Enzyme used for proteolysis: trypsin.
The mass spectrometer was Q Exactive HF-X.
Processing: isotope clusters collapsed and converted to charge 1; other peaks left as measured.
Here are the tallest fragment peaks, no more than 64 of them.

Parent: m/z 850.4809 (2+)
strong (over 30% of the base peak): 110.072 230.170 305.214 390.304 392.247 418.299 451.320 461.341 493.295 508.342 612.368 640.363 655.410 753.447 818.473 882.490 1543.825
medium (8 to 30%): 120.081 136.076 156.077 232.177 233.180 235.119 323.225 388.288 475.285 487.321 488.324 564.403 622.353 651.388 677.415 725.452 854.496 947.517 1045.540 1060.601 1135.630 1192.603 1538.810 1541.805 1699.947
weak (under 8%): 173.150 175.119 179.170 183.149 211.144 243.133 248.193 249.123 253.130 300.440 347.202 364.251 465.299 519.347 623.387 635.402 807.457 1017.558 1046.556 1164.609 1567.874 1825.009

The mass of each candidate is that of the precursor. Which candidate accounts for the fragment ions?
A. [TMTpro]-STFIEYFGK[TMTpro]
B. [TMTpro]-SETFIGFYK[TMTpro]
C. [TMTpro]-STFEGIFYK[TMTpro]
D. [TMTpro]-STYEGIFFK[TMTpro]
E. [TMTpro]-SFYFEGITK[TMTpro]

Candidate A. Matches (b and y ions) = 11 for A, 4 for B, 5 for C, 3 for D and 2 for E.

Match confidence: confident, 99%
Fragment ions: 120.081 (imm(F)); 136.076 (imm(Y)); 243.133 (internal IE); 249.123 (internal TF); 305.214 (whole tag); 364.251 (a1); 392.247 (b1); 451.320 (y1); 465.299 (a2); 475.285 (b2-H2O); 493.295 (b2); 508.342 (y2); 612.368 (a3); 622.353 (b3-H2O); 640.363 (b3); 655.410 (y3); 725.452 (a4); 753.447 (b4); 818.473 (y4); 854.496 (a5); 882.490 (b5); 947.517 (y5); 1060.601 (y6); 1699.947 (prec)